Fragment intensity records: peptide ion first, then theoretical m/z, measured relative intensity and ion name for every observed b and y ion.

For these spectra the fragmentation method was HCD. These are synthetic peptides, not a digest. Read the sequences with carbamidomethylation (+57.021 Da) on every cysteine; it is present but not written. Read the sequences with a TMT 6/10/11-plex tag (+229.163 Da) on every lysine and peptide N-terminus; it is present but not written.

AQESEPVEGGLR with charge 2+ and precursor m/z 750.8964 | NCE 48
175.119 = 100 [y1]
288.203 = 7 [y2]
301.207 = 84 [b1]
345.224 = 9 [y3]
402.246 = 84 [y4]
429.266 = 54 [b2]
531.289 = 10 [y5]
558.308 = 60 [b3]
630.357 = 3 [y6]
645.341 = 40 [b4]
727.410 = 48 [y7]
774.383 = 49 [b5]
856.452 = 4 [y8]
871.436 = 8 [b6]
943.484 = 9 [y9]
970.504 = 2 [b7]
1072.527 = 2 [y10]

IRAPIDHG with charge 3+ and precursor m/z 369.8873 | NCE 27
213.098 = 7 [y2]
250.181 = 6 [b2++]
269.635 = 3 [y5++]
285.700 = 2 [b3++]
328.125 = 2 [y3]
334.226 = 1 [b4++]
343.254 = 2 [b1]
390.768 = 4 [b5++]
441.209 = 1 [y4]
448.282 = 100 [b6++]
538.262 = 4 [y5]
609.299 = 1 [y6]

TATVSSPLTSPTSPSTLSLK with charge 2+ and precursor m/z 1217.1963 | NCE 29
376.276 = 57 [y1]
402.255 = 14 [b2]
489.360 = 14 [y2]
503.303 = 43 [b3]
576.392 = 43 [y3]
602.371 = 57 [b4]
776.435 = 86 [b6]
974.608 = 57 [y7]
986.572 = 43 [b8]
1061.640 = 14 [y8]
1087.620 = 43 [b9]
1174.652 = 57 [b10]
1259.741 = 100 [y10]
1346.773 = 57 [y11]
1447.821 = 29 [y12]
1459.784 = 29 [b13]
1657.957 = 57 [y14]
1744.989 = 14 [y15]
1832.021 = 29 [y16]

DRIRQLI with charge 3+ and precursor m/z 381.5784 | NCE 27
132.102 = 82 [y1]
245.186 = 14 [y2]
251.153 = 50 [b2++]
345.197 = 68 [b1]
385.745 = 82 [b4++]
399.769 = 100 [y6++]
449.775 = 9 [b5++]
506.317 = 27 [b6++]
529.346 = 18 [y4]
642.430 = 32 [y5]

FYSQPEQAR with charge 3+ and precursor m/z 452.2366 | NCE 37
175.119 = 58 [y1]
246.156 = 7 [y2]
300.659 = 13 [y5++]
374.215 = 19 [y3]
503.257 = 19 [y4]
540.302 = 74 [b2]
600.310 = 100 [y5]
627.334 = 15 [b3]
755.393 = 6 [b4]
815.401 = 5 [y7]

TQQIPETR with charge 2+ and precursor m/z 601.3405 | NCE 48
175.119 = 60 [y1]
276.167 = 100 [y2]
331.218 = 29 [b1]
459.276 = 55 [b2]
502.262 = 33 [y4]
587.335 = 90 [b3]
615.346 = 7 [y5]
700.419 = 17 [b4]
743.405 = 5 [y6]
871.463 = 4 [y7]

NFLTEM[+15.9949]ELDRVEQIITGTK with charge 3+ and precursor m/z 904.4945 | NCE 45
344.213 = 100 [b1]
376.276 = 47 [y1]
477.323 = 16 [y2]
491.282 = 81 [b2]
534.345 = 43 [y3]
604.366 = 54 [b3]
635.393 = 55 [y4]
687.419 = 34 [y10++]
705.413 = 39 [b4]
744.933 = 3 [y11++]
748.477 = 39 [y5]
797.411 = 2 [b11++]
801.475 = 6 [y12++]
834.456 = 38 [b5]
861.561 = 13 [y6]
865.996 = 5 [y13++]
981.491 = 3 [b6]
989.619 = 9 [y7]
1110.534 = 4 [b7]
1118.662 = 9 [y8]
1217.730 = 14 [y9]

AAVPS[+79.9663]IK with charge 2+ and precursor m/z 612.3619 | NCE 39
301.207 = 87 [b1]
372.244 = 100 [b2]
376.276 = 72 [y1]
471.313 = 99 [b3]
489.360 = 20 [y2]
568.366 = 4 [b4]

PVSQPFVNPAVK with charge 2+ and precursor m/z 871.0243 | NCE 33
327.223 = 4 [b1]
376.276 = 100 [y1]
426.291 = 63 [b2]
475.344 = 33 [y2]
513.323 = 45 [b3]
546.381 = 5 [y3]
550.837 = 2 [y8++]
641.382 = 92 [b4]
643.434 = 83 [y4]
738.435 = 3 [b5]
757.477 = 31 [y5]
856.545 = 9 [y6]
885.503 = 15 [b6]
984.572 = 17 [b7]
1003.614 = 3 [y7]
1098.615 = 22 [b8]
1100.667 = 40 [y8]
1228.725 = 3 [y9]
1266.704 = 4 [b10]
1315.757 = 6 [y10]
1365.773 = 4 [b11]

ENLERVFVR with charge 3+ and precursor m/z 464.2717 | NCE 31
175.119 = 100 [y1]
211.132 = 2 [y3++]
260.666 = 3 [y4++]
274.187 = 13 [y2]
338.716 = 60 [y5++]
359.213 = 25 [b1]
403.238 = 6 [y6++]
421.256 = 54 [y3]
436.245 = 52 [b5++]
459.780 = 8 [y7++]
473.256 = 88 [b2]
485.780 = 24 [b6++]
516.801 = 36 [y8++]
520.324 = 59 [y4]
559.314 = 100 [b7++]
586.340 = 58 [b3]
608.848 = 78 [b8++]
715.382 = 38 [b4]
1117.620 = 4 [b7]

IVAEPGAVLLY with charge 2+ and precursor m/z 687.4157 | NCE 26
182.081 = 4 [y1]
295.165 = 17 [y2]
408.249 = 4 [y3]
442.323 = 2 [b2]
513.360 = 2 [b3]
642.402 = 33 [b4]
732.429 = 2 [y7]
796.477 = 11 [b6]
867.514 = 100 [b7]
966.582 = 98 [b8]
1079.666 = 50 [b9]

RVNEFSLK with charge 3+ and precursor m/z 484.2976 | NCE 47
193.639 = 20 [b1++]
243.174 = 2 [b2++]
300.195 = 21 [b3++]
364.716 = 28 [b4++]
376.276 = 100 [y1]
386.271 = 13 [b1]
438.250 = 6 [b5++]
481.766 = 9 [b6++]
485.340 = 7 [b2]
489.360 = 31 [y2]
576.392 = 36 [y3]
599.383 = 8 [b3]
723.460 = 6 [y4]
728.425 = 15 [b4]
875.494 = 4 [b5]
962.526 = 4 [b6]

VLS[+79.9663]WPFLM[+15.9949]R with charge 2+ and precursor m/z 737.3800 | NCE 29
175.119 = 53 [y1]
322.154 = 17 [y2]
329.239 = 100 [b1]
435.238 = 10 [y3]
442.323 = 62 [b2]
609.321 = 11 [b3]
795.400 = 6 [b4]
865.439 = 84 [y6]
1032.437 = 15 [y7]
1039.521 = 9 [b6]
1145.521 = 7 [y8]
1152.606 = 12 [b7]
1299.641 = 7 [b8]

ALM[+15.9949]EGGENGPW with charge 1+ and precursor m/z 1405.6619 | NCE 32
301.207 = 72 [b1]
302.150 = 35 [y2]
359.171 = 11 [y3]
414.291 = 100 [b2]
473.214 = 5 [y4]
561.327 = 32 [b3]
659.278 = 4 [y6]
690.369 = 44 [b4]
716.300 = 5 [y7]
747.391 = 21 [b5]
804.412 = 19 [b6]
845.342 = 5 [y8]
933.455 = 51 [b7]
1047.498 = 63 [b8]
1104.519 = 60 [b9]
1105.462 = 4 [y10]
1201.572 = 7 [b10]